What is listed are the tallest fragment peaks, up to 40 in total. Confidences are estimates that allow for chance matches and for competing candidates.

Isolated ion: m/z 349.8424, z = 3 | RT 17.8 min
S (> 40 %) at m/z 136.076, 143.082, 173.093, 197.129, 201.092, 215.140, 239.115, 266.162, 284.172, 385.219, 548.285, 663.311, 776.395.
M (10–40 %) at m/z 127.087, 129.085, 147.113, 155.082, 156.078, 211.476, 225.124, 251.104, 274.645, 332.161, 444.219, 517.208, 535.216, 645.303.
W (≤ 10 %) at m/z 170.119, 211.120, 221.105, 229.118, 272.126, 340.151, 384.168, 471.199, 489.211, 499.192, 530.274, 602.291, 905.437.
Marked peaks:
147.11 → y1 +K
284.17 → y2 +H
385.22 → y3 +T
548.29 → y4 +Y
274.65 → y4++
332.16 → y5++ +D
776.40 → y6 +I
905.44 → y7 +E
143.08 → b2 +AA
272.13 → b3 +E
266.16 → y2-H2O
530.27 → y4-H2O
645.30 → y5-H2O
444.22 → y7-H2O++
211.12 → internal TH-CO
221.11 → internal TH-H2O
229.12 → internal ID
239.12 → internal TH
517.21 → internal DYTH
136.08 → Imm-Y
Best match: AAEIDYTHK (confidence 0.99)
Mods: none | Calculated monoisotopic mass: 1046.5033 Da | Mass error: +2.0 ppm | Intensity explained: 49% | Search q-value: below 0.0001 | Source protein: Elongation factor G (fusA, Q57CQ5) | Measured neutral mass: 1046.505 Da | Order not fixed by the main ion series: none

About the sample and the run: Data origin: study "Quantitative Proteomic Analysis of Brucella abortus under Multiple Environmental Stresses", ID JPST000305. Biological source: Brucella abortus. Brucella abortus was exposed for 3 h to seven single stresses (serum, nutrient starvation, acid/heat/salt/osmotic, peroxide/nitric oxide, oxygen deficiency, iron limitation, polymyxin B) and a combined multi-stress, then compared with a control grown in tryptic soy broth. Label-free proteomics quantified the proteome changes, with two biological and two technical replicates per condition. Sample conditions: strain: 104-M; material: cells. Enzyme: trypsin. Run on Q Exactive.